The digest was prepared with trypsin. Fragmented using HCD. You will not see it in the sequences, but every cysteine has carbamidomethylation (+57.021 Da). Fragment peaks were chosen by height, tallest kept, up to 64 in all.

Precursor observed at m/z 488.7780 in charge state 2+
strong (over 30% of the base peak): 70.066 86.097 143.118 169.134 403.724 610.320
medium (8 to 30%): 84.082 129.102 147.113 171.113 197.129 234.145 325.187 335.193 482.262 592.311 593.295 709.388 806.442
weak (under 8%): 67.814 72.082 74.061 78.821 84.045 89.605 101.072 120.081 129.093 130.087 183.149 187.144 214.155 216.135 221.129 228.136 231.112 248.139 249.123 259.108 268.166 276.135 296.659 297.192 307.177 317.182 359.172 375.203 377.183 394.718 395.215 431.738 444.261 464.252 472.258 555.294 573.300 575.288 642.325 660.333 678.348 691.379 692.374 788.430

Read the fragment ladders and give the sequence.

The precursor at m/z 488.7780 with charge 2+ has a neutral mass of 975.541 Da.

y ladder, starting at 19.018 for water plus a proton, read from the C-terminus:
y1 147.113: +128.095 = K
y2 234.145: +87.032 = S
y3 335.193: +101.048 = T
y4 482.262: +147.069 = F
y5 610.320: +128.058 = Q
y6 709.388: +99.068 = V
y7 806.442: +97.054 = P
Final y -> MH+: 170.11 = a gap that may be A + V, or G + L/I (this step gives no order)

b series read N-terminus first; origin at a proton (1.007):
b2 171.113: +170.106 = a gap that may be A + V, or G + L/I (this step gives no order)
b3 268.166: +97.053 = P

That gives (170.106 Da)PVQFTSK; these steps do not settle the rest.

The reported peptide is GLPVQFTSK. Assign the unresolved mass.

The gap of 170.106 is GL, calculated 170.106.
Its calculated mass is 975.539 Da, and the precursor gives 975.541.

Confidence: 0.99
Annotated peaks: y1 (147.113), y2 (234.145), y3 (335.193), y4 (482.262), y5 (610.320), y6 (709.388), y7 (806.442), y7²⁺ (403.724), b2 (171.113), b3 (268.166), y1-H2O (129.102), y1-NH3 (130.087), y2-H2O (216.135), y3-H2O (317.182), y4-H2O (464.252), y5-H2O (592.311), y5-NH3 (593.295), y5-H2O²⁺ (296.659), y6-H2O (691.379), y7-H2O (788.430), y7-H2O²⁺ (394.718), y7-NH3²⁺ (395.215), a2 (143.118), PV-CO internal (169.134), PV internal (197.129), FT-CO internal (221.129), VQ internal (228.136), FT-H2O internal (231.112), QF-CO internal (248.139), FT internal (249.123), QF internal (276.135), PVQ internal (325.187), QFT-H2O internal (359.172), VQF internal (375.203), QFT internal (377.183), PVQF internal (472.258), PVQFT internal (573.300), PVQFTS internal (660.333), immonium P (70.066), immonium V (72.082), immonium T (74.061), immonium Q-NH3 (84.045), immonium K-NH3 (84.082), immonium L/I (86.097), immonium Q (101.072), immonium F (120.081)